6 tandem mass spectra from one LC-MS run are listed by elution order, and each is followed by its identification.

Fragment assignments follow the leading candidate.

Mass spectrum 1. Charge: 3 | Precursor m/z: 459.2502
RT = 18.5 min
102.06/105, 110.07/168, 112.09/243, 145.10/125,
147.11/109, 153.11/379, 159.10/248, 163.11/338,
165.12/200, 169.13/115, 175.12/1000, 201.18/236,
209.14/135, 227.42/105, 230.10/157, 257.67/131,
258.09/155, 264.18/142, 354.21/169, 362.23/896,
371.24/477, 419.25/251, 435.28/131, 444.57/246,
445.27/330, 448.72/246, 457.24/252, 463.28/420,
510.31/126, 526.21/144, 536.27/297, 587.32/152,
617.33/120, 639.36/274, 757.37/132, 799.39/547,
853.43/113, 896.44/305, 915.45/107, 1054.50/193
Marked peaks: 175.12 y1 +R; 371.24 y3 +PV; 264.18 y4(2+) +R; 457.24 y7(2+) +PC[+57.0215]E; 362.23 b1 +[+304.2054]-G; 463.28 b2 +T; 354.21 y3-NH3; 510.31 y4-NH3; 639.36 y5-NH3; 799.39 y6-NH3; 896.44 y7-NH3; 448.72 y7-NH3(2+); 445.27 b2-H2O; 435.28 a2; 230.10 internal-PC[+57.0215]-CO; 258.09 internal-PC[+57.0215]; 102.06 imm E; 112.09 imm R-NH3
Call: [+304.2054]-GTPC[+57.0215]ERPVR (99%)
Modified residues: an iTRAQ 8-plex tag on the N-terminus and carbamidomethylation on C4 | Elemental formula: C50[13C]7H98N19[15N]O17S | Mass error: -4.1 ppm | Share of listed intensity explained: 60% | From protein: choline-phosphate cytidylyltransferase (PCYT1A, A0A452F7J3) | Measured neutral mass: 1374.729 Da

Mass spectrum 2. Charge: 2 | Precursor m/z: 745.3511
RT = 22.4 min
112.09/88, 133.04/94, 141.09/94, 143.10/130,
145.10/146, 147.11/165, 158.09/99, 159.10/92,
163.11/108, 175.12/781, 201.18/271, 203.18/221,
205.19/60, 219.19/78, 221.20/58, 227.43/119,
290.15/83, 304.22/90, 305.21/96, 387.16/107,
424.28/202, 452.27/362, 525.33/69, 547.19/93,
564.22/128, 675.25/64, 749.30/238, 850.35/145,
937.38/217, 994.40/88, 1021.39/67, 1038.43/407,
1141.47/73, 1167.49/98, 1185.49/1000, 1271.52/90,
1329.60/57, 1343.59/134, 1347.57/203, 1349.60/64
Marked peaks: 175.12 y1 +R; 290.15 y2 +D; 564.22 y4 +C[+57.0215]N; 749.30 y6 +GQ; 850.35 y7 +T; 937.38 y8 +S; 1038.43 y9 +T; 452.27 b1 +[+304.2054]-F; 158.09 y1-NH3; 387.16 y3-NH3; 547.19 y4-NH3; 675.25 y5-NH3; 1021.39 y9-NH3; 424.28 a1; 525.33 a2; 112.09 imm R-NH3; 133.04 imm C(cam)
Call: [+304.2054]-FTSTGQC[+57.0215]NDR (99%)
Modified residues: an iTRAQ 8-plex tag on the N-terminus and carbamidomethylation on C7 | Elemental formula: C53[13C]7H96N19[15N]O22S | Mass error: -3.9 ppm | Share of listed intensity explained: 48% | Measured neutral mass: 1488.688 Da

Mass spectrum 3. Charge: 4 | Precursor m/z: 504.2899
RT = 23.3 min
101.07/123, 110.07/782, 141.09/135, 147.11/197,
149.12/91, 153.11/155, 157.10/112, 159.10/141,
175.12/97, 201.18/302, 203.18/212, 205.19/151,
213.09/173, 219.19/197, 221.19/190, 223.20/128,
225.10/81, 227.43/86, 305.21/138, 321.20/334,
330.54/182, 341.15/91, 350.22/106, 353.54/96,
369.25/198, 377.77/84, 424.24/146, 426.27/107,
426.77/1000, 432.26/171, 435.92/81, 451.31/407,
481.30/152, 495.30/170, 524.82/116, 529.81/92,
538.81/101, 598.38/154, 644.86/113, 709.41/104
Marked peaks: 451.31 y1 +K[+304.2054]; 598.38 y2 +F; 369.25 b1(2+) +[+304.2054]-K[+304.2054]; 426.77 b2(2+) +D; 495.30 b3(2+) +H; 330.54 b3(3+); 538.81 b4(2+) +S; 644.86 b6(2+) +PD; 709.41 y3-NH3; 529.81 b4-H2O(2+); 101.07 imm Q; 110.07 imm H; 305.21 cleaved tag
Call: [+304.2054]-K[+304.2054]DHSPDQFK[+304.2054] (99%)
Modified residues: an iTRAQ 8-plex tag on the N-terminus, an iTRAQ 8-plex tag on K1 and an iTRAQ 8-plex tag on K9 | Elemental formula: C69[13C]21H144N23[15N]3O25 | Mass error: -5.3 ppm | Share of listed intensity explained: 48% | Measured neutral mass: 2013.130 Da

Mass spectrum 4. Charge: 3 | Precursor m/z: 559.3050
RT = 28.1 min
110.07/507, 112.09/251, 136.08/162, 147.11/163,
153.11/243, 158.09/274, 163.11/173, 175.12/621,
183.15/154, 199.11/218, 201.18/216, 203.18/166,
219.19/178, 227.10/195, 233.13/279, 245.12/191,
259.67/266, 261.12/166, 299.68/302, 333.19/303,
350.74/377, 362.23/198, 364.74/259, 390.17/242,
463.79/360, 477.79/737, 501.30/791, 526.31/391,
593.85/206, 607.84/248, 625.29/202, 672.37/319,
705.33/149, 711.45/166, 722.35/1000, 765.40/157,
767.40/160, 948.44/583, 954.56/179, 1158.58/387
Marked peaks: 175.12 y1 +R; 333.19 y3 +AS; 625.29 y5 +YE; 722.35 y6 +P; 948.44 y8 +PE; 1158.58 y10 +PL; 362.23 b1 +[+304.2054]-G; 259.67 b2(2+) +R; 364.74 b4(2+) +PL; 954.56 b6 +PE; 477.79 b6(2+); 526.31 b7(2+) +P; 607.84 b8(2+) +Y; 672.37 b9(2+) +E; 158.09 y1-NH3; 245.12 y2-NH3; 705.33 y6-NH3; 501.30 b2-NH3; 299.68 b3-NH3(2+); 711.45 b4-NH3; 199.11 internal-PE-CO; 227.10 internal-PE; 233.13 internal-PY-CO; 261.12 internal-PY; 390.17 internal-EPY; 112.09 imm R-NH3; 136.08 imm Y
Call: [+304.2054]-GRPLPEPYEASR (99%)
Modified residues: an iTRAQ 8-plex tag on the N-terminus | Elemental formula: C67[13C]7H118N21[15N]O22 | Mass error: -3.8 ppm | Share of listed intensity explained: 75% | From protein: LLGL scribble cell polarity complex component 1 (LLGL1, A0A8C2RBL9) | Measured neutral mass: 1674.893 Da

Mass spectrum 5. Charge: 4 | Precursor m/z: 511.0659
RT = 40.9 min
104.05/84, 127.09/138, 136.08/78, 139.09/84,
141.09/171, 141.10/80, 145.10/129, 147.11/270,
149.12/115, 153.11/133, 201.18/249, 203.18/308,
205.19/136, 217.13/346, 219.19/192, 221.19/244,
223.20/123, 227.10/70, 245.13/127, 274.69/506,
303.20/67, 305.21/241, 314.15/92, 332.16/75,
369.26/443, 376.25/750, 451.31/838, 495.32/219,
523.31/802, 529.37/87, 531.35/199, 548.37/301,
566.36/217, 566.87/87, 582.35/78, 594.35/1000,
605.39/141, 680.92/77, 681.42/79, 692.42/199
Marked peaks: 451.31 y1 +K[+304.2054]; 582.35 y2 +M; 681.42 y3 +V; 369.26 b1(2+) +[+304.2054]-K[+304.2054]; 531.35 b4(2+) +PLN; 566.87 b5(2+) +A; 680.92 b7(2+) +LD; 104.05 imm M; 305.21 cleaved tag
Call: [+304.2054]-K[+304.2054]PLNALDVMK[+304.2054] (99%)
Modified residues: an iTRAQ 8-plex tag on the N-terminus, an iTRAQ 8-plex tag on K1 and an iTRAQ 8-plex tag on K10 | Elemental formula: C71[13C]21H161N22[15N]3O23S | Mass error: -9.2 ppm | Share of listed intensity explained: 22% | From protein: Synaptopodin-2 (SYNPO2, A0A452FLZ7) | Measured neutral mass: 2040.234 Da

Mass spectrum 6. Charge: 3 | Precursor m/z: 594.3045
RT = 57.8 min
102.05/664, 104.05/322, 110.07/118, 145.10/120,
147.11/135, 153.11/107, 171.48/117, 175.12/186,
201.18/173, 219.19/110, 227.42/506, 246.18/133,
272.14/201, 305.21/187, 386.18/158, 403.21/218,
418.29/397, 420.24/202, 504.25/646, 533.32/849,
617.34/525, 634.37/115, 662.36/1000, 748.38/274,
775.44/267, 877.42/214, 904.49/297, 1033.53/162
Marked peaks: 175.12 y1 +R; 403.21 y3 +NN; 504.25 y4 +T; 617.34 y5 +L; 748.38 y6 +M; 877.42 y7 +E; 418.29 b1 +[+304.2054]-I; 533.32 b2 +D; 662.36 b3 +E; 775.44 b4 +L; 904.49 b5 +E; 1033.53 b6 +E; 272.14 y2-NH3; 386.18 y3-NH3; 634.37 a3; 102.05 imm E; 104.05 imm M
Call: [+304.2054]-IDELEEMLTNNR (99%)
Modified residues: an iTRAQ 8-plex tag on the N-terminus | Elemental formula: C67[13C]7H125N20[15N]O27S | Mass error: -3.5 ppm | Share of listed intensity explained: 77% | Measured neutral mass: 1779.892 Da

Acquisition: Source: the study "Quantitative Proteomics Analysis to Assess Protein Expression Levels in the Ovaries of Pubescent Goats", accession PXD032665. Sample source (organism): Capra hircus. The study compares ovarian protein abundance between prepubertal and pubertal goats of an indigenous breed to find proteins linked to puberty onset. Left ovaries from three prepubertal and three pubertal goats were labelled with iTRAQ, pooled and analysed together by LC-MS/MS. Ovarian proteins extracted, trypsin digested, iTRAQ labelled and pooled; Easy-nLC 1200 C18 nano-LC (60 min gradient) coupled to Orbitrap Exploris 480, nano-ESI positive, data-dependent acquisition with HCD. Proteins were proteolysed with trypsin.